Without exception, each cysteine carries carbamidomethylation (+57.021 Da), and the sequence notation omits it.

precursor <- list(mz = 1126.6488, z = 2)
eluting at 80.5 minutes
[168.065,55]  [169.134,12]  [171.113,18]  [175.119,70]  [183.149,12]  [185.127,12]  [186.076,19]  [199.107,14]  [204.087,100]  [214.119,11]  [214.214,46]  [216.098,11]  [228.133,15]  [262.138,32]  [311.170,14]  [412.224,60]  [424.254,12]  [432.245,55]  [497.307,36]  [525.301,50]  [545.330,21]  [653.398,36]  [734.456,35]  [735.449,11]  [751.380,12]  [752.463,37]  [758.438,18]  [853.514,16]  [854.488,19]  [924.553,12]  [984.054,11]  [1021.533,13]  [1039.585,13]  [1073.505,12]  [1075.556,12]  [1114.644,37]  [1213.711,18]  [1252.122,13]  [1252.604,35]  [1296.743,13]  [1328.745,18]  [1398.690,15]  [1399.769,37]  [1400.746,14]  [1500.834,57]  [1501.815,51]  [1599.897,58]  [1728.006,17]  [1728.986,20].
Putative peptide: TPVNLKVTADVGSLVNVLAVDK
Probability correct: 99%
Lower-ranked matches: none
Molecular formula: C100H174N26O32
Monoisotopic mass: 2251.2787 Da
Precursor error: +1.9 ppm
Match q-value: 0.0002
Protein match: Uncharacterized protein (DPMN_108715, A0A9D4K9F4)
Residues: 619-640
Organism: Dreissena polymorpha
Peaks accounted for: 412.22 b_4, 1599.90 y_16, 1500.83 y_15, 432.25 y_4, 525.30 b_5, 1114.64 y_11, 752.46 b_7, 1399.77 y_14, 653.40 b_6, 497.31 a_5, 734.46 b_7-18, 262.14 y_2, 545.33 y_5, 854.49 b_17^2+, 758.44 y_7, 1213.71 y_12, 1328.75 y_13, 171.11 a_2, 1728.01 y_17, 853.51 b_8, 228.13 NL internal, 199.11 b_2, 311.17 PVN internal, 1039.59 b_10, 924.55 b_9, 185.13 LA internal, 424.25 PVNL internal, 735.45 b_7-17, 214.12 VN internal

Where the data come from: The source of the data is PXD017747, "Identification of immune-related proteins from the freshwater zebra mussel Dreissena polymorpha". Derived from Dreissena polymorpha. The study looks for immune proteins of the zebra mussel Dreissena polymorpha by exposing pooled hemolymph ex vivo for 4 h to the protozoan Cryptosporidium parvum or to RNA poly I:C (a virus mimic), against unexposed controls. Hemocytes and plasma were analysed separately by label-free shotgun proteomics, with five replicates per condition and compartment. Protein digestion was performed with trypsin. MS/MS acquired on Q Exactive HF.